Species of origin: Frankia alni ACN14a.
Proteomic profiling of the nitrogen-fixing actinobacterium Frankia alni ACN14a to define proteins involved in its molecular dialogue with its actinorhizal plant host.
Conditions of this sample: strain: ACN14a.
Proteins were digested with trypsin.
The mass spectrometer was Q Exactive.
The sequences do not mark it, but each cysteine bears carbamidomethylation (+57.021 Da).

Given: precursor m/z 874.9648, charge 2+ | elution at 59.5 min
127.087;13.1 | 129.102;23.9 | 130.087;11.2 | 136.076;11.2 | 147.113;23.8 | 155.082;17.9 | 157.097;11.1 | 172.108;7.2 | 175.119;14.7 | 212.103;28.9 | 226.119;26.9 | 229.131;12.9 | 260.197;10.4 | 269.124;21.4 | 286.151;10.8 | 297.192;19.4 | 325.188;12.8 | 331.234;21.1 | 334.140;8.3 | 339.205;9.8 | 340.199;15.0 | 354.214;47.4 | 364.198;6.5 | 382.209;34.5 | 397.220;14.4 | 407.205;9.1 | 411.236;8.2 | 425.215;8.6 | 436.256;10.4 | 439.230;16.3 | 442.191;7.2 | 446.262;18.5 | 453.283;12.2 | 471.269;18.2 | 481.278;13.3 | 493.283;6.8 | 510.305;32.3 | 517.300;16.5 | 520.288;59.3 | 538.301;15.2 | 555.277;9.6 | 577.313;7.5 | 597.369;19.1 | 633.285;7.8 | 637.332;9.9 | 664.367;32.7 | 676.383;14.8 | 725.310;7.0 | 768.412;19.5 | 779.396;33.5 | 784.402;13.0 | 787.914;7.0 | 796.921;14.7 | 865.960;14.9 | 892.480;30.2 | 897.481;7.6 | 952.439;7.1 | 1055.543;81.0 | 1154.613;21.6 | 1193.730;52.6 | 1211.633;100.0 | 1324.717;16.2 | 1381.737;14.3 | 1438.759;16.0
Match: GVGPGGLGVYLDFADAIK
Confidence: 0.99
Lower-ranked matches: n/a
Modified residues: none; Chemical formula: C81H125N19O24; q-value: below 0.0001; From protein: succinate dehydrogenase (sdhA, Q0RE27); Position in protein: 354-371; Taxon: Frankia alni
Annotation:
- y1+, 147.113
- y2+, 260.197
- y3+, 331.234
- y4+, 446.262
- y5+, 517.300
- y6+, 664.367
- y7+, 779.396
- y8+, 892.480
- y9+, 1055.543
- y10+, 1154.613
- y11+, 1211.633
- y12+, 1324.717
- y13+, 1381.737
- y14+, 1438.759
- y15++, 768.412
- y16++, 796.921
- b2+, 157.097
- b6+, 425.215
- b7+, 538.301
- y1-NH3+, 130.087
- y16-H2O++, 787.914
- b6-H2O+, 407.205
- b7-H2O+, 520.288
- b8-H2O+, 577.313
- b9-H2O+, 676.383
- a2+, 129.102
- a6+, 397.220
- a7+, 510.305
- precursor-H2O++, 865.960
- int GP-CO, 127.087
- int GP, 155.082
- int GPG, 212.103
- int GPGG, 269.124
- int PGGL, 325.188
- int DFA, 334.140
- int PGGLG, 382.209
- int PGGLGV, 481.278
- Y immonium, 136.076